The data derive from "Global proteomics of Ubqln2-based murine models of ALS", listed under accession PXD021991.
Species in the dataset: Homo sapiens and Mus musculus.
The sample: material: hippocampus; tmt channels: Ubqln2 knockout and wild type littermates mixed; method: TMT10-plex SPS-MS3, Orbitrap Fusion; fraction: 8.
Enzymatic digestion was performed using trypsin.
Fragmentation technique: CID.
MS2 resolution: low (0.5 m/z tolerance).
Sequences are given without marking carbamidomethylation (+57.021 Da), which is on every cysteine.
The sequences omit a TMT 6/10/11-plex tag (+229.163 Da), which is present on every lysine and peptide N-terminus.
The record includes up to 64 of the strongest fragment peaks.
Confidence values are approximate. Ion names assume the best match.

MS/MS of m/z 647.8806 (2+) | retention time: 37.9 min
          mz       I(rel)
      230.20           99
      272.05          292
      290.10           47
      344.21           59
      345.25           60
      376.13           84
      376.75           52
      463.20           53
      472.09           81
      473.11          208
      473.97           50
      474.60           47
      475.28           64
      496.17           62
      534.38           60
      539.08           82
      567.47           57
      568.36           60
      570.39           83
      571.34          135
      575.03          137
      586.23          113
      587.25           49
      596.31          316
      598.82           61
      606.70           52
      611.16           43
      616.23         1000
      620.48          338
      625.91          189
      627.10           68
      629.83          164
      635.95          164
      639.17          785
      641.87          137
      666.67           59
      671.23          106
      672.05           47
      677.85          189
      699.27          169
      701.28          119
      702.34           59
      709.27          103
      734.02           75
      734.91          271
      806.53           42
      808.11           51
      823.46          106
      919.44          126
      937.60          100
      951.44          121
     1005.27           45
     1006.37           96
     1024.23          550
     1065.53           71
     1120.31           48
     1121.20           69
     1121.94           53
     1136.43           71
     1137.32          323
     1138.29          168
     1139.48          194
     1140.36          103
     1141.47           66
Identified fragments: 344.21 (b1) | 376.13 (y1) | 472.09 (b2) | 568.36 (b3-18) | 586.23 (b3) | 587.25 (b3 isotope) | 596.31 (y3) | 639.17 (parent-18^2+) | 699.27 (b4) | 709.27 (y4) | 823.46 (y5) | 919.44 (b6) | 951.44 (y6)
Assignment: NQNIGYK
Chance of being right: 0.99
Modifications: only the fixed ones; Molecular formula: C52[13C]8H97N13[15N]2O16; Calculated mass: 1293.7447 Da; Precursor mass error: +1.5 ppm; Cleavages seen: 5 of 6; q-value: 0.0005; Observed mass: 1293.747 Da